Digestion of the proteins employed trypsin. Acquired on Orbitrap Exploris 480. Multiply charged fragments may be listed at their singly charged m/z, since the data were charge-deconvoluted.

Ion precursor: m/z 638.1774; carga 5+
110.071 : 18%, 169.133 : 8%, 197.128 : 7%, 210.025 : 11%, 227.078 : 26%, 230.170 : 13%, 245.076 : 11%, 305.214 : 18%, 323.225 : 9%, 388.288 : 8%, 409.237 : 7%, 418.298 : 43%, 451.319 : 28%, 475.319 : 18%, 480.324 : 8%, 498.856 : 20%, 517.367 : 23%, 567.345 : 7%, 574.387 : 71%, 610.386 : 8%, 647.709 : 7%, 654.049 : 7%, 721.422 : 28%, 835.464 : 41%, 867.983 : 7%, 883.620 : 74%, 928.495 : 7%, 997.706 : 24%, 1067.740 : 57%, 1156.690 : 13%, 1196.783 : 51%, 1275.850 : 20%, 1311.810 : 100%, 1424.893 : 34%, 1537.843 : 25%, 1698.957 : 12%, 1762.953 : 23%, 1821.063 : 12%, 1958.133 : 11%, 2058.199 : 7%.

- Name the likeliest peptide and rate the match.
  (+304.21)-LVGM(+15.99)NPVVVHGGGPQIDEALK(+304.21)K(+304.21), 0.99

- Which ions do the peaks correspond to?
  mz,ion
1311.810,y6
883.620,y2
574.387,b3
1067.740,y4
1196.783,y5
418.298,b1
835.464,b5
1424.893,y7
451.319,y1
721.422,b4
1537.843,b13
1762.953,b15
517.367,b2
498.856,y3²⁺
110.071,H immonium
305.214,cleaved tag
1821.063,y12
1698.957,b15-CH4SO
1958.133,y13
245.076,int(DE)
169.133,int(PV-CO)
197.128,int(PV)

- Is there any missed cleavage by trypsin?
  1, located after K21.

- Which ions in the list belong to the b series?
  b1, b2, b3, b4, b5, b13 and b15.

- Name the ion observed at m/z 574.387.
  mz=574.387; ion=b3; description=the first 3 residues (LVG), charge 1+